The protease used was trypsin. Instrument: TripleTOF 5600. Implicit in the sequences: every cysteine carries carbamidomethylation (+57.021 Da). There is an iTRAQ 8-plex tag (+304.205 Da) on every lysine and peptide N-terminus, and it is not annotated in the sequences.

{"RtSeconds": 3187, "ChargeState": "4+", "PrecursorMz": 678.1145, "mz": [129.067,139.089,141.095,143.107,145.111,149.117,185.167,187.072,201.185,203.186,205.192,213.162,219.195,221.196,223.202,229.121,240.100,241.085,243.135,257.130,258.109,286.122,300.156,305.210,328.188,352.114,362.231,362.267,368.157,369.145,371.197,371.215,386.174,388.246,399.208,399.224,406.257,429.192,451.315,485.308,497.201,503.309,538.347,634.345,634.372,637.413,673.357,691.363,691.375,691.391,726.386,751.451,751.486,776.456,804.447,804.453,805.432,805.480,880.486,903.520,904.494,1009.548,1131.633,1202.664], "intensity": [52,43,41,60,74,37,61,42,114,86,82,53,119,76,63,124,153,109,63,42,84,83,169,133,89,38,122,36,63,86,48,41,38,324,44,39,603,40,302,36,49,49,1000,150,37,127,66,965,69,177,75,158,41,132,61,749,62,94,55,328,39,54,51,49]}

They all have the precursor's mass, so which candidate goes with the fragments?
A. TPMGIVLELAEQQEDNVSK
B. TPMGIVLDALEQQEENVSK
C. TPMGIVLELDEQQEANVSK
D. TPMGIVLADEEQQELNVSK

Candidate B: TPMGIVLDALEQQEENVSK.

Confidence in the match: very strong, 99%
Peak labels: y1 = 451.315 | y2 = 538.347 | y3 = 637.413 | y4 = 751.451 | y5 = 880.486 | y6 = 1009.548 | b1 = 406.257 | b2 = 503.309 | b3 = 634.345 | b4 = 691.375 | b5 = 804.453 | b6 = 903.520 | b8 = 1131.633 | b9 = 1202.664 | b4-H2O = 673.357 | a5 = 776.456 | int PMG = 286.122 | int VLDA = 399.224 | int DALE = 429.192 | intact tag = 305.210